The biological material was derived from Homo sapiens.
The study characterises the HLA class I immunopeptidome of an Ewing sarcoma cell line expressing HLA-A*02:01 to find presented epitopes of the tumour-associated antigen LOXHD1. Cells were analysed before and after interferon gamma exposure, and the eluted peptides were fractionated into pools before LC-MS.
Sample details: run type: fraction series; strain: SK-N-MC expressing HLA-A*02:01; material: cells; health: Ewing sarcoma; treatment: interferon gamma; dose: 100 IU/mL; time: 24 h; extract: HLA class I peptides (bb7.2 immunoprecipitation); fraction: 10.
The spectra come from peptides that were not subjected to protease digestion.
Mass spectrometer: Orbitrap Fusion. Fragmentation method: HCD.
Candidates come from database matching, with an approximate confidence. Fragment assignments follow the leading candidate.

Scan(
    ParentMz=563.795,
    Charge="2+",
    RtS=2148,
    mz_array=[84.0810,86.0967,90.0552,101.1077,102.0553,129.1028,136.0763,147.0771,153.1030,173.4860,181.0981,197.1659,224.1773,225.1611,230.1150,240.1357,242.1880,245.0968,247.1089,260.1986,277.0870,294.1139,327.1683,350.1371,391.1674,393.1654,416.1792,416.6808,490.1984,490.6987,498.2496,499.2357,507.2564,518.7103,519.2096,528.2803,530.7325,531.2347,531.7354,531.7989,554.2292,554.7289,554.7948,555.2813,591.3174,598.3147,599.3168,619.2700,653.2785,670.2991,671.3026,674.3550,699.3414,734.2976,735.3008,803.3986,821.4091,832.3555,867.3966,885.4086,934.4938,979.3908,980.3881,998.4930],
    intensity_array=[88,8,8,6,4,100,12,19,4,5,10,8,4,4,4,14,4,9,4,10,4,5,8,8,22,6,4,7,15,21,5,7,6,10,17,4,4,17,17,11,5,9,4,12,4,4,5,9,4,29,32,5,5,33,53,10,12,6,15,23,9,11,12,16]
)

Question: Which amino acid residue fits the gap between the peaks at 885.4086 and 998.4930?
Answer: The interval measures 113.0844 and matches leucine or isoleucine (L/I), residue mass 113.0841.

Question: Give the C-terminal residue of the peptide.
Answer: Leucine or isoleucine, L/I.

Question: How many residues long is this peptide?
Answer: 9 residues.

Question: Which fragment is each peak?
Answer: 260.20 y2 +KL, 699.34 y5 +YM(ox)E, 885.41 y7 +GE, 998.49 y8 +L, 242.19 b2 +KL, 591.32 b5 +GEY, 867.40 b7 +M(ox)E, 498.25 b8++ +K, 821.41 y7-CH4SO, 934.49 y8-CH4SO, 224.18 b2-H2O, 225.16 b2-NH3, 674.36 b6-CH4SO, 803.40 b7-CH4SO, 101.11 a1, 531.80 p-CH4SO++, 554.79 p-H2O++, 555.28 p-NH3++, 84.08 imm(K-NH3), 86.10 imm(L/I), 102.06 imm(E), 136.08 imm(Y)

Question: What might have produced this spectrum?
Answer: KLGEYM(ox)EKL
How sure: 0.99

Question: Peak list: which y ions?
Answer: y2, y5, y7 and y8.